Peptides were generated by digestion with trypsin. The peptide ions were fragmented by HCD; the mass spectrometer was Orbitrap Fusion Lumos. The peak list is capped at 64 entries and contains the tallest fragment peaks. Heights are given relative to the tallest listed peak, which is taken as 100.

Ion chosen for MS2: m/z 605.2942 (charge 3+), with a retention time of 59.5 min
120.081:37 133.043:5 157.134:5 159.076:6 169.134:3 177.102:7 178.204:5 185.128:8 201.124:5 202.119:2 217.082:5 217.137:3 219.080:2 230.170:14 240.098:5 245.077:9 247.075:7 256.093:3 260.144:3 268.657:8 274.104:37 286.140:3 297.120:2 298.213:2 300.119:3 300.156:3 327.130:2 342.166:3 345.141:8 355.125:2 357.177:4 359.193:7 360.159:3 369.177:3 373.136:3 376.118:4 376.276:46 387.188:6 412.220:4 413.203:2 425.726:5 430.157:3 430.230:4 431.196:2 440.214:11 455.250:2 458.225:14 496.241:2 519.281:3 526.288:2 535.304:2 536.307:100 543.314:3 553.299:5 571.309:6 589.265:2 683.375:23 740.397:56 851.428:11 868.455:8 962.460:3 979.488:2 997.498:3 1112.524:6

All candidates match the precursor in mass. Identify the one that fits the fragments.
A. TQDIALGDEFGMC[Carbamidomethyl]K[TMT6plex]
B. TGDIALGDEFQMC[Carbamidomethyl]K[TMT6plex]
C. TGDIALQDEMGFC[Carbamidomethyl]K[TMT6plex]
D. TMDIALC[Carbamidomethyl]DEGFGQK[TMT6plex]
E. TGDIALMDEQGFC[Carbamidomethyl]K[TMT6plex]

E. Totals of matched b and y ions: 5 for A, 8 for B, 10 for C, 1 for D and 13 for E.

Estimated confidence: confident, 99%
Ions assigned: 376.276 is y1; 536.307 is y2; 268.657 is y2(2+); 683.375 is y3; 740.397 is y4; 868.455 is y5; 997.498 is y6; 1112.524 is y7; 159.076 is b2; 274.104 is b3; 387.188 is b4; 458.225 is b5; 571.309 is b6; 519.281 is y2-17; 260.144 is y2-17(2+); 851.428 is y5-17; 979.488 is y6-18; 256.093 is b3-18; 369.177 is b4-18; 440.214 is b5-18; 553.299 is b6-18; 359.193 is a4; 430.230 is a5; 543.314 is a6; 157.134 is IA-28 internal; 185.128 is IA internal; 217.082 is DE-28 internal; 219.080 is MD-28 internal; 245.077 is DE internal; 247.075 is MD internal; 286.140 is GDI internal; 298.213 is IAL internal; 300.156 is DIA internal; 355.125 is DEQ-18 internal; 357.177 is GDIA internal; 360.159 is LMD internal; 373.136 is DEQ internal; 376.118 is MDE internal; 430.157 is DEQG internal; 431.196 is ALMD internal; 120.081 is Imm-F; 133.043 is Imm-C(cam); 230.170 is intact tag